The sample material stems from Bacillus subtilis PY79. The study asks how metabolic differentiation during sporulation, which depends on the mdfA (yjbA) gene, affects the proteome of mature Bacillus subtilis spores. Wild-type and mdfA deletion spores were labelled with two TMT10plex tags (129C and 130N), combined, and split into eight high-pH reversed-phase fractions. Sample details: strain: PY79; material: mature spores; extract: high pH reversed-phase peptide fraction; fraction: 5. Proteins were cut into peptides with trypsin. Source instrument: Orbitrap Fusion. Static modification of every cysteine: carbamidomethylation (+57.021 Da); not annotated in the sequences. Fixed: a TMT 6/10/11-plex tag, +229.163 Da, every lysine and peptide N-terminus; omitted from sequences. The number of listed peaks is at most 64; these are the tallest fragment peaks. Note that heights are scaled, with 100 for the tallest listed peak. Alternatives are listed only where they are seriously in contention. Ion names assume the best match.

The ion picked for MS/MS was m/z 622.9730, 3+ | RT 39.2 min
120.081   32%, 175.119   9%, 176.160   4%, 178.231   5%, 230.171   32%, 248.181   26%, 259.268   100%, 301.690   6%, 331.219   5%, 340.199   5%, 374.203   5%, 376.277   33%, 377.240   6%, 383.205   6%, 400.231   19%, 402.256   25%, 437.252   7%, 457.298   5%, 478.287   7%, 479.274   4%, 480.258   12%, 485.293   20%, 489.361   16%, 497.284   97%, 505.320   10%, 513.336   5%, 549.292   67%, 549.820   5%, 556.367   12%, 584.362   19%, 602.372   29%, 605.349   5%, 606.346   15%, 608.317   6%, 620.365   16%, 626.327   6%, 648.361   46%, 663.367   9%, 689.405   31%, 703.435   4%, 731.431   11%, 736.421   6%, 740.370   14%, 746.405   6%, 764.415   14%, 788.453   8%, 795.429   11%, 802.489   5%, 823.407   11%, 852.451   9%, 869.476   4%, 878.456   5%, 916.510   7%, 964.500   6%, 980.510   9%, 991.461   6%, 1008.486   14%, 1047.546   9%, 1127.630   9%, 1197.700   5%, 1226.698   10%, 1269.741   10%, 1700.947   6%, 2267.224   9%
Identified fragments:
  175.119 y(1) +R
  400.231 y(4) +PGA
  497.284 y(5) +P
  626.327 y(6) +E
  740.370 y(7) +N
  331.219 b(1) +T
  402.256 b(2) +A
  549.292 b(3) +M(ox)
  648.361 b(4) +V
  795.429 b(5) +F
  852.451 b(6) +G
  980.510 b(7) +Q
  383.205 y(4)-17
  480.258 y(5)-17
  608.317 y(6)-18
  823.407 y(8)-64
  1008.486 y(10)-64
  485.293 b(3)-64
  584.362 b(4)-64
  731.431 b(5)-64
  788.453 b(6)-64
  916.510 b(7)-64
  620.365 a(4)
  120.081 F immonium
  230.171 whole tag
Likeliest peptide: TAM(ox)VFGQM(ox)NEPPGAR
P(correct): 99%
Calculated mass: 1865.8967 Da
Error: +0.3 ppm
Intensity explained: 53%
Bond coverage: 12 of 14
Protein match: ATP synthase subunit beta (atpD, P37809)
Position in protein: 211-225
Neutral mass: 1865.897 Da